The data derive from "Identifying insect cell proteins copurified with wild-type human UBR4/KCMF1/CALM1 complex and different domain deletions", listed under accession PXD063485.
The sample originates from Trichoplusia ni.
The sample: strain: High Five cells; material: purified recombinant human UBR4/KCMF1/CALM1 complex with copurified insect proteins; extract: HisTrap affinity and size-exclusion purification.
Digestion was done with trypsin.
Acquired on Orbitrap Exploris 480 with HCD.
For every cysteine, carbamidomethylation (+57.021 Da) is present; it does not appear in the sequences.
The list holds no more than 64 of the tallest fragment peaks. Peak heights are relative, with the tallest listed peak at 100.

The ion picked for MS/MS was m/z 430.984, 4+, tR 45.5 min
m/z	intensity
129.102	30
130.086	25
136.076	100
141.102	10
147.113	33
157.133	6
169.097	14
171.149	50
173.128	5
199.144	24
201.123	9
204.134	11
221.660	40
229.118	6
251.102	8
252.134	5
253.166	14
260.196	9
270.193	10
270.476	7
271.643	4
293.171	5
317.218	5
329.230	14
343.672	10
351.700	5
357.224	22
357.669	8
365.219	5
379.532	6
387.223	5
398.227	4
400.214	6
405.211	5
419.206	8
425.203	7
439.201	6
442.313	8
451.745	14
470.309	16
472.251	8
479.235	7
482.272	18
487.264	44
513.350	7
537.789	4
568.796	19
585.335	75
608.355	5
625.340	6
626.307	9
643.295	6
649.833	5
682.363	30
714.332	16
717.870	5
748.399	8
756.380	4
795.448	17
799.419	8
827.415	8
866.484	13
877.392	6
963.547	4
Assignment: LRSLDYAERHGYIK
Confidence: very strong
Chemical formula: C77H121N23O22; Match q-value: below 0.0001; From protein: Large ribosomal subunit protein uL2 (LOC113492691, A0A7E5VCT2); Location: 29-42
Peak labels:
147.113  y1 +K
260.196  y2 +I
387.223  y6++
451.745  y7++ +E
487.264  y8++ +A
568.796  y9++ +Y
379.532  y9+++
626.307  y10++ +D
270.193  b2 +LR
357.224  b3 +S
470.309  b4 +L
585.335  b5 +D
293.171  b5++
748.399  b6 +Y
649.833  b11++
129.102  y1-H2O
130.086  y1-NH3
253.166  b2-NH3
329.230  a3
442.313  a4
173.128  internal-SL-CO
201.123  internal-SL
229.118  internal-LD
472.251  internal-RSLD
136.076  imm(Y)